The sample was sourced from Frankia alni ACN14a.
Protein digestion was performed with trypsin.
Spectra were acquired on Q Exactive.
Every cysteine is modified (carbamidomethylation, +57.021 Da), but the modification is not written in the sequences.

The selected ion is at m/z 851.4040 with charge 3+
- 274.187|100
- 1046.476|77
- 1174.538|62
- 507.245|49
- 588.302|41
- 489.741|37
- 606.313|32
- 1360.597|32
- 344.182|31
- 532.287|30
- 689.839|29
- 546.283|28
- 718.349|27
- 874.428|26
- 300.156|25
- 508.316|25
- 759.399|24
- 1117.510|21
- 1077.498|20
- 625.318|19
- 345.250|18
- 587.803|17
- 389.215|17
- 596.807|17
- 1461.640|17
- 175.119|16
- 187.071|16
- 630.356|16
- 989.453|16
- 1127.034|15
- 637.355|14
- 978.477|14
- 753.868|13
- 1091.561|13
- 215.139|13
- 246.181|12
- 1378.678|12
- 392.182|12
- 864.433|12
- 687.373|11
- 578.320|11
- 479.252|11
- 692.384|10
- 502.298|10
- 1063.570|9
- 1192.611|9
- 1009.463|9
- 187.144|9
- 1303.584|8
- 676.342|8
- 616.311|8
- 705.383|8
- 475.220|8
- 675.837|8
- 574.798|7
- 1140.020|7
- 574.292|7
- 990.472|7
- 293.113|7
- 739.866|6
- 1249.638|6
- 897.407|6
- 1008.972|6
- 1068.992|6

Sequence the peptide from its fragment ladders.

The precursor m/z of 851.4040 at charge 3+ translates to a neutral mass of 2551.190 Da.

y ions: C-terminus first, starting mass water plus a proton (19.018):
y1 175.119: +156.101 = R
y2 274.187: +99.068 = V
y3 389.215: +115.028 = D
y4 502.298: +113.083 = L/I
y5 630.356: +128.058 = Q
y6 759.399: +129.043 = E
y7 874.428: +115.029 = D
y8 989.453: +115.025 = D
y9 1046.476: +57.023 = G
y10 1117.510: +71.034 = A
y11 1174.538: +57.028 = G
y12 1303.584: +129.046 = E
y13 1360.597: +57.013 = G
y14 1461.640: +101.043 = T
Subtract the last y ion from the whole peptide (MH+): 1090.56 = a gap that this step does not resolve

Start at 1.007 (a proton) and follow the b series from the N-terminus:
b? 187.071: +186.064 = a gap (could be W, or A + D, or E + G, in either order)
b? 300.156: +113.085 = L/I
b? 692.384: +392.228 = a gap that this step does not resolve
b? 864.433: +172.049 = a gap (could be D + G, in either order)
b? 978.477: +114.044 = N
b? 1091.561: +113.084 = L/I
b? 1192.611: +101.050 = T
b? 1249.638: +57.027 = G
b? 1378.678: +129.040 = E

Putting the steps together: [186.064 Da]L[392.228 Da][172.049 Da]NLTGEGAGDDEQLDVR. This is not a full sequence. Mass does not tell L from I, so L stands for either.

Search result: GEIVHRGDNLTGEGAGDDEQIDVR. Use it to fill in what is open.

186.064 Da is GE, whose residues add up to 186.064.
392.228 Da is VHR, whose residues add up to 392.228.
172.049 Da is GD, whose residues add up to 172.048.
Total: 2551.190 Da calculated, 2551.190 Da from the precursor.

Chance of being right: 99%
Labelled peaks: y1 (175.119), b2 (187.071), internal LT-CO (187.144), internal LT (215.139), y2 (274.187), b3 (300.156), y3 (389.215), b9++ (489.741), y4 (502.298), b10++ (546.283), b11-H2O++ (587.803), b11++ (596.807), b12-H2O++ (616.311), b12++ (625.318), y5 (630.356), b13++ (689.839), b6 (692.384), b14++ (718.349), b15++ (753.868), y6 (759.399), b8 (864.433), y7 (874.428), b18++ (897.407), b9 (978.477), y8 (989.453), y19++ (1008.972), y9 (1046.476), a10 (1063.570), y20-NH3++ (1068.992), y20++ (1077.498), b10 (1091.561), y10 (1117.510), y21++ (1127.034), b22++ (1140.020), y11 (1174.538), b11 (1192.611), b12 (1249.638), y12 (1303.584), y13 (1360.597), b13 (1378.678), y14 (1461.640)